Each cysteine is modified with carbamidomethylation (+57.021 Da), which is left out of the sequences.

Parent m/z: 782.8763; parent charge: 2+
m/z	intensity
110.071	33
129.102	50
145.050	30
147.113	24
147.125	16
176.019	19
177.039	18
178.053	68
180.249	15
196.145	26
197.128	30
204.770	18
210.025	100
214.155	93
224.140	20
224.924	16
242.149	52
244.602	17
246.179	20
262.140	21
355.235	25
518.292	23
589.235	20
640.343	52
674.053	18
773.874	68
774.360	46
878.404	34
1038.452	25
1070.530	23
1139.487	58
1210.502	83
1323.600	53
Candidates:
1) QIIATCMNDQKDK: 99%
Theoretical neutral mass: 1563.7385 Da; Precursor mass error: -0.3 ppm; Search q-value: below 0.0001; Source protein: Elongation factor 2 (LOS1, Q9ASR1); Position in protein: 281-293; Precursor neutral mass: 1563.738 Da
Interpreted peaks: 129.102: y1-H2O | 147.113: y1 | 214.155: a2 | 224.140: b2-H2O | 242.149: b2 | 262.140: y2 | 355.235: b3 | 518.292: y4 | 773.874: precursor-H2O²⁺ | 774.360: precursor-NH3²⁺ | 878.404: y7 | 1038.452: y8 | 1139.487: y9 | 1210.502: y10 | 1323.600: y11

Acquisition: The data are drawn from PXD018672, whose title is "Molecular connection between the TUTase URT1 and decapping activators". Derived from Arabidopsis thaliana. Anti-myc or anti-GFP magnetic bead IP from flower extracts, formaldehyde crosslinking in some; trypsin digestion; nanoLC-MS/MS on Q Exactive+ or TripleTOF 5600; spectral count quantification. For digestion, trypsin was used.